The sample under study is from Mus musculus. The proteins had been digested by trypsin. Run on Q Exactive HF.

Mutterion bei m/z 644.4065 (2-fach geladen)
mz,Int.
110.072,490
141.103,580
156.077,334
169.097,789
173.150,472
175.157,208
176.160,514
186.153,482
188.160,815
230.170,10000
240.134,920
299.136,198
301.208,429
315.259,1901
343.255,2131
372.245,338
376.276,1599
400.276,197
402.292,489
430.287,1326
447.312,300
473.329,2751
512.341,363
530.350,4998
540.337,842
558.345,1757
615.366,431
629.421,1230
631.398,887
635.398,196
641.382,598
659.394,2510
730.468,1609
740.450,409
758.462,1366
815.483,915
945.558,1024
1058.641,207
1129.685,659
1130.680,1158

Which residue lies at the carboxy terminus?
The residue is lysine (K).

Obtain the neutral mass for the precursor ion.
In daltons, 1286.798, from (m/z − 1.00728) × 2.

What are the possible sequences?
[TMT6plex]-LSQTVGPK[TMT6plex]
ID confidence: very high
Lower-ranked matches: none

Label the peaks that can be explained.
230.170 (whole tag); 315.259 (a(1)+); 343.255 (b(1)+); 376.276 (y(1)+); 402.292 (a(2)+); 430.287 (b(2)+); 473.329 (y(2)+); 512.341 (y(3)-H2O+); 530.350 (y(3)+); 540.337 (b(3)-H2O+); 558.345 (b(3)+); 629.421 (y(4)+); 631.398 (a(4)+); 635.398 (precursor-H2O++); 641.382 (b(4)-H2O+); 659.394 (b(4)+); 730.468 (y(5)+); 740.450 (b(5)-H2O+); 758.462 (b(5)+); 815.483 (b(6)+); 945.558 (y(7)+)

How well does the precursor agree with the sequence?
From the calculated m/z, 644.4055, an error of +1.6 ppm follows.